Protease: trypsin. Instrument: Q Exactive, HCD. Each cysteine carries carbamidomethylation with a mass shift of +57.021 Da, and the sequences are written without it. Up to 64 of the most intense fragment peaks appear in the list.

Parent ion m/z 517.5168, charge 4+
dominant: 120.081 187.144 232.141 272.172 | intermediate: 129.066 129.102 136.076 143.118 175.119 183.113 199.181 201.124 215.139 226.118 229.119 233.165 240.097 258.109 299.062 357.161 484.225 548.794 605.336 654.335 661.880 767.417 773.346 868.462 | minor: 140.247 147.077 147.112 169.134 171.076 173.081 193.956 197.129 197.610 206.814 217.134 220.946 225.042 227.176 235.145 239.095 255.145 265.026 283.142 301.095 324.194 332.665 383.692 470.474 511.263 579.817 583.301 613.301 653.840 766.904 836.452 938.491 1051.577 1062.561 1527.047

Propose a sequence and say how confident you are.
#1 SSTIFPQMIGHTIAVHDGR - 99%

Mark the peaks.
imm(F) 120.081, a2 147.077, y1 175.119, y2 232.141, b3-H2O 258.109, y5-H2O++ 283.142, internal-PQM 357.161, y4 484.225, y14+++ 511.263, y5 583.301, y12++ 653.840, y6 654.335, y7 767.417, y8 868.462, y17-NH3++ 938.491, y10 1062.561